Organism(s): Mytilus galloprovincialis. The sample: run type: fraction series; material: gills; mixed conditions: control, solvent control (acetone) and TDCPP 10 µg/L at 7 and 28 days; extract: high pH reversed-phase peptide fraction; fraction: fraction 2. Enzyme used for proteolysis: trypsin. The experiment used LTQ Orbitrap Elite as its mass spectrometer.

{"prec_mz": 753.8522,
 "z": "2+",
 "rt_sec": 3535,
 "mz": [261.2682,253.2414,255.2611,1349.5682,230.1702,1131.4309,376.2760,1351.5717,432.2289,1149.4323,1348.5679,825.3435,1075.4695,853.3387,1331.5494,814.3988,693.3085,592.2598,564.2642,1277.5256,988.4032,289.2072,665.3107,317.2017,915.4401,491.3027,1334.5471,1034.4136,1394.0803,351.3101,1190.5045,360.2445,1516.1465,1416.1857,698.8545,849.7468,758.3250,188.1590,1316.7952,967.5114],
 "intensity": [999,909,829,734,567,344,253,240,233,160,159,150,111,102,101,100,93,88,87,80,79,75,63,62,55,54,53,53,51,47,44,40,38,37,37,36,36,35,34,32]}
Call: [+229.1629]-SDC[+57.0215]TC[+57.0215]YDK[+229.1629] - very strong, 99%
Modified residues: a TMT 6/10/11-plex tag on the N-terminus, carbamidomethylation on C3, carbamidomethylation on C5 and a TMT 6/10/11-plex tag on K8
Chemical formula: C56[13C]8H101N13[15N]2O22S2
Precursor mass error: +0.2 ppm
Bond coverage: 7 of 7
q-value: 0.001
What each peak is:
  230.17 tag ion
  289.21 a1
  317.20 b1
  376.28 y1
  432.23 b2
  491.30 y2
  564.26 a3
  592.26 b3
  665.31 a4
  693.31 b4
  814.40 y4
  825.34 a5
  853.34 b5
  915.44 y5
  1075.47 y6
  1131.43 b7
  1190.50 y7